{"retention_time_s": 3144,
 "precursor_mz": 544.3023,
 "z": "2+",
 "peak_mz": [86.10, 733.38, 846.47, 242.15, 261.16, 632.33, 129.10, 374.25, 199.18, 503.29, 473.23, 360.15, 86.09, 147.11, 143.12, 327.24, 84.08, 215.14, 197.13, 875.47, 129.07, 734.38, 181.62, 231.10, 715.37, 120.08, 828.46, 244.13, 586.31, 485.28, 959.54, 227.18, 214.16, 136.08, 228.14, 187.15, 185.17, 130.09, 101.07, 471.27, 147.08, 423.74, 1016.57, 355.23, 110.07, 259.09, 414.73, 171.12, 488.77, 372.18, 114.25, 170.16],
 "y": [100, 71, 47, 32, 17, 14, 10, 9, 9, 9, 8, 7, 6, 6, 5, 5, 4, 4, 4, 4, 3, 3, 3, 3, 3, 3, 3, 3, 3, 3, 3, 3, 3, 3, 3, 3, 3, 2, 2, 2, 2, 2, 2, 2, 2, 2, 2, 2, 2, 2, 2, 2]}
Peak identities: 147.11 is y1 +K, 261.16 is y2 +N, 374.25 is y3 +L, 503.29 is y4 +E, 632.33 is y5 +E, 733.38 is y6 +T, 846.47 is y7 +I, 423.74 is y7++, 1016.57 is y9 +GI, 129.07 is b2 +AG, 242.15 is b3 +I, 355.23 is b4 +I, 129.10 is y1-H2O, 130.09 is y1-NH3, 244.13 is y2-NH3, 485.28 is y4-H2O, 715.37 is y6-H2O, 828.46 is y7-H2O, 414.73 is y7-H2O++, 471.27 is y8-H2O++, 101.07 is a2, 214.16 is a3, 327.24 is a4, 143.12 is internal GI-CO, 171.12 is internal GI, 187.15 is internal IT-CO, 197.13 is internal IT-H2O, 199.18 is internal II-CO, 215.14 is internal IT, 227.18 is internal II, 231.10 is internal TE, 360.15 is internal TEE, 473.23 is internal ITEE, 84.08 is immonium K-NH3, 86.10 is immonium L/I
Best hit: AGIITEELNK, 99%
Modifications: none | Precursor error: -1.9 ppm | Share of listed intensity explained: 90% | Bonds covered: 9 of 9 | Observed mass: 1086.590 Da

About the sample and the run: The sample under study is from Arabidopsis thaliana. Experimental condition: genotype: DCS1 overexpression (YFP tag); treatment: immunoprecipitation bait DCS1 (YFP tag). Digestion: trypsin. Run on Orbitrap Fusion, fragmented with HCD.